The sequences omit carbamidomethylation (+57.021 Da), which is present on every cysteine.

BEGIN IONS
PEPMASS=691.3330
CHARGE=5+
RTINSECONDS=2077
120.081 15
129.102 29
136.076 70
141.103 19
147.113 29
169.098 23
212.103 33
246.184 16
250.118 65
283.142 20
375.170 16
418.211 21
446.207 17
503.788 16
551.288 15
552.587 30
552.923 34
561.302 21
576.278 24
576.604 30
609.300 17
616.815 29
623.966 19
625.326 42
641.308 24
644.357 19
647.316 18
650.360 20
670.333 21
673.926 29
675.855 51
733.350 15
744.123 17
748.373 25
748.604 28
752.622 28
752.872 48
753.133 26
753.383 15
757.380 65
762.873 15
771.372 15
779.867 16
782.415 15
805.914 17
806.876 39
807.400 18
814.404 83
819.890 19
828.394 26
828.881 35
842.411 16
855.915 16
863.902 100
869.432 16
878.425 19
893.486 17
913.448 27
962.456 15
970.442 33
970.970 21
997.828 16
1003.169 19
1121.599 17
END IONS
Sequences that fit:
#1 APNYPTEGNHRVEFNVNYTQDLDKVM(ox)SAVK, very strong, 99%
Formula: C150H230N42O50S
Theoretical neutral mass: 3451.6467 Da
Precursor error: -5.2 ppm
Intensity explained: 59%
Bond coverage: 17 of 29
Precursor neutral mass: 3451.629 Da
Order not shown by the fragments: A1-P2, P5-E13, D23-K24, M26-A28
Assigned peaks: 863.902 is b(15)(2+); 814.404 is y(14)(2+); 136.076 is imm. Y; 757.380 is y(13)(2+); 675.855 is y(12)(2+); 625.326 is y(11)(2+); 806.876 is b(14)(2+); 970.442 is b(17)(2+); 212.103 is internal PN; 147.113 is y(1); 616.815 is y(11)-17(2+); 129.102 is y(1)-18; 913.448 is b(16)(2+); 748.373 is y(13)-18(2+); 576.278 is b(15)(3+); 169.098 is b(2); 561.302 is y(10)(2+); 418.211 is a(4); 650.360 is y(6); 283.142 is b(3); 1003.169 is y(26)(3+); 141.103 is a(2); 647.316 is b(17)(3+); 1121.599 is y(10); 446.207 is b(4); 893.486 is y(8); 609.300 is b(16)(3+); 246.184 is y(2); 375.170 is internal PNY; 503.788 is y(9)(2+); 782.415 is y(14)-64(2+); 120.081 is imm. F; 551.288 is y(5); 733.350 is b(13)(2+)

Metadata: Sample from Homo sapiens. Protein digestion was performed with trypsin. Fragmentation: HCD.